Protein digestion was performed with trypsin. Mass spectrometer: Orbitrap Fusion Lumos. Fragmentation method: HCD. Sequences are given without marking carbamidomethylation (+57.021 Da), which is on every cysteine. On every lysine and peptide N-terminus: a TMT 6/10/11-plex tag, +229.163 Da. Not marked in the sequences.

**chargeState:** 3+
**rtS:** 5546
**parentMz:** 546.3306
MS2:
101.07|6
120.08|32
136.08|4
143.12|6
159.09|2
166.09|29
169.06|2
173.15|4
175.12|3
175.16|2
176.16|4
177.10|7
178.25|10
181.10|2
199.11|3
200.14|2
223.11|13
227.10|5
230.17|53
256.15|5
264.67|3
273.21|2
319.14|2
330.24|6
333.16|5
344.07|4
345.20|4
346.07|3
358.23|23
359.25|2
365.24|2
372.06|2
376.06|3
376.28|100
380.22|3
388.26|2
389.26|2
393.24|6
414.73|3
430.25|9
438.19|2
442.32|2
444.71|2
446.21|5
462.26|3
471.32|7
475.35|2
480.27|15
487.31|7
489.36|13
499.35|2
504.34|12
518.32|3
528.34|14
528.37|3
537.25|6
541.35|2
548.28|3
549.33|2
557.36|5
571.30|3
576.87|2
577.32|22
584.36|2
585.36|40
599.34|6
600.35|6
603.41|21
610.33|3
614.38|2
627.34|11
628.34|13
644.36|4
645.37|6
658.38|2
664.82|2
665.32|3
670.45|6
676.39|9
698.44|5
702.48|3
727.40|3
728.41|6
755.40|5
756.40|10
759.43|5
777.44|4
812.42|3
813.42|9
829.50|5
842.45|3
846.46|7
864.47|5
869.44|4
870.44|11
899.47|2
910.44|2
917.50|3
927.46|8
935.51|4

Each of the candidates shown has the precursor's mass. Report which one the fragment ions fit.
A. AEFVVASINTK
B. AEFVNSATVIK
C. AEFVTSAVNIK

Choose C, AEFVTSAVNIK. The matched b and y ions number 4 for A, 5 for B and 10 for C.

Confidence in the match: very high
Fragment ions:
y1: 376.28
y2: 489.36
y3: 603.41
y4: 702.48
b2: 430.25
b3: 577.32
b4: 676.39
b5: 777.44
b6: 864.47
b7: 935.51
y1-NH3: 359.25
b4-H2O: 658.38
b5-H2O: 759.43
b6-H2O: 846.46
b7-H2O: 917.50
a1: 273.21
a3: 549.33
imm. F: 120.08
cleaved tag: 230.17